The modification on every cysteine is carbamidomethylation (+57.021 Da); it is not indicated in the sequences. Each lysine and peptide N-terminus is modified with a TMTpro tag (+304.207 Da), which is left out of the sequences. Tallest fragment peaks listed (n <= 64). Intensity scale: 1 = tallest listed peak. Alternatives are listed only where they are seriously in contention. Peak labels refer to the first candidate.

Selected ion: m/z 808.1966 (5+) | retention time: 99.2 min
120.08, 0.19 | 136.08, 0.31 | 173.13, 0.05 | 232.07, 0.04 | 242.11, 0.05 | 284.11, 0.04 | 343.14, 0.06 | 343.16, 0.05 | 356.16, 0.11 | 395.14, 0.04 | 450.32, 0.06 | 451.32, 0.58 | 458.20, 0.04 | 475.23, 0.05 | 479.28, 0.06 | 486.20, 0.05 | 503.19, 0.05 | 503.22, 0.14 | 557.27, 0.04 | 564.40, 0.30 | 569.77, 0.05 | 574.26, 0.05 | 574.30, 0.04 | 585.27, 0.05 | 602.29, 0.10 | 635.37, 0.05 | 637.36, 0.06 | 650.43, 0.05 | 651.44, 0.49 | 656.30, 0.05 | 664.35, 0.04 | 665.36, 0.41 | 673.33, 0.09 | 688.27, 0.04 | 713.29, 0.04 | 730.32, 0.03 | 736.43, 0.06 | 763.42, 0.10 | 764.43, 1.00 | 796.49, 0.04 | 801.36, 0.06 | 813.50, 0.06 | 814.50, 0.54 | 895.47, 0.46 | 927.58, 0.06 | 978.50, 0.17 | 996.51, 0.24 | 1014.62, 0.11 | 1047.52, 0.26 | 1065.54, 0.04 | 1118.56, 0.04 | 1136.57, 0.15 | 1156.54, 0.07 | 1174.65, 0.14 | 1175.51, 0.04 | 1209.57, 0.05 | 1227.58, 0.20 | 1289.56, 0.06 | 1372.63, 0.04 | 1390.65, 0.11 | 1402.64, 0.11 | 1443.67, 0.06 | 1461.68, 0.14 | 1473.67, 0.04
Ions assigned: y1 = 451.32, y2 = 564.40, y3 = 651.44, y4 = 814.50, y5 = 927.58, y6 = 1014.62, y7 = 1174.65, b2 = 479.28, b3 = 665.36, b4 = 764.43, b5 = 895.47, b6 = 996.51, b7 = 1156.54, b8 = 1227.58, b9 = 1390.65, b10 = 1461.68, y4-H2O = 796.49, y8-H2O^2+ = 635.37, b6-H2O = 978.50, b8-H2O = 1209.57, b9-H2O = 1372.63, b10-H2O = 1443.67, a3 = 637.36, a4 = 736.43, CA internal = 232.07, PSG internal = 242.11, LDN internal = 343.16, PSGN internal = 356.16, CAY internal = 395.14, DNIC internal = 503.19, PSGNF internal = 503.22, PSGNFV internal = 602.29, Imm-F = 120.08, Imm-Y = 136.08
Proposed peptide: SSWVMTCAYAPSGNFVACGGLDNICSIYSLK (0.99)
Mods: only the fixed ones
Theoretical neutral mass: 4035.9488 Da
Precursor error: -0.5 ppm
Share of listed intensity explained: 77%
Backbone bonds with an ion: 16 of 30
Precursor neutral mass: 4035.947 Da

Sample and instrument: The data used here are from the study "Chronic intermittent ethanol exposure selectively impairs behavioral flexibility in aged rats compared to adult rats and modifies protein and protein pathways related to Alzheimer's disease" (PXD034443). Species of origin: Rattus norvegicus. Experimental condition: material: hippocampus; time: aged (70 weeks old at start); tmt mix: ethanol gavage and water gavage rats; fraction: 15. Digest: trypsin. The spectra were recorded on Q Exactive HF.